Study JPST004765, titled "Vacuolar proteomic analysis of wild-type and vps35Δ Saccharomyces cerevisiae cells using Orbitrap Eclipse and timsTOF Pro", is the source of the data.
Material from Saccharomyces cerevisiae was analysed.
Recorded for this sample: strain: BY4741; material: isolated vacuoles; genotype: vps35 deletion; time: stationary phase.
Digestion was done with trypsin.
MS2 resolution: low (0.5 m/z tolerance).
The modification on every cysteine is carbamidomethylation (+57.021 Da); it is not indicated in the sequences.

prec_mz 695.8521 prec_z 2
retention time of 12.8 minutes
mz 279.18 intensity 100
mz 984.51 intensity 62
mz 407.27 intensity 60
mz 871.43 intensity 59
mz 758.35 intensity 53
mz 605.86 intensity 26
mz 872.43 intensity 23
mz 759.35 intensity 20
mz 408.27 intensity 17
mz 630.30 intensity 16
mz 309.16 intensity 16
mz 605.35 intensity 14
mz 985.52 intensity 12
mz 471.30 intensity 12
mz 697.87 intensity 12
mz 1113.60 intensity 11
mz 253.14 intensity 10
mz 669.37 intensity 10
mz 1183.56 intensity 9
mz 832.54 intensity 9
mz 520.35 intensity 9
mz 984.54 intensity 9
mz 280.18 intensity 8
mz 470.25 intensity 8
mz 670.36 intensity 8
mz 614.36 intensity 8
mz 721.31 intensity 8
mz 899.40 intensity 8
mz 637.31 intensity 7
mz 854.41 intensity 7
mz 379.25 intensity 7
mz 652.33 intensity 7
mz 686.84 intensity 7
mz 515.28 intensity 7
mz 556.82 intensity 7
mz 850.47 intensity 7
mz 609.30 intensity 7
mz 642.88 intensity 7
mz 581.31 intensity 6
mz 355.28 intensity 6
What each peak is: 279.18 y2, 407.27 y3, 408.27 y3 13C, 515.28 b4, 520.35 y4, 605.35 b10^2 or y10-18^2, 614.36 y10^2, 630.30 b5, 686.84 precursor-18^2, 758.35 b6, 759.35 b6 13C, 854.41 b7-17, 871.43 b7, 872.43 b7 13C, 984.51 b8
Best hit: YVDHDQIIKPY (near certain, 99%)
Formula: C65H95N15O19
Mass error: -2.3 ppm
Bond coverage: 7 of 10
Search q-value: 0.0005
Organism: Saccharomyces cerevisiae
Cleavage: one end was not made by the enzyme
Order taken from the database: V2-H4, P10-Y11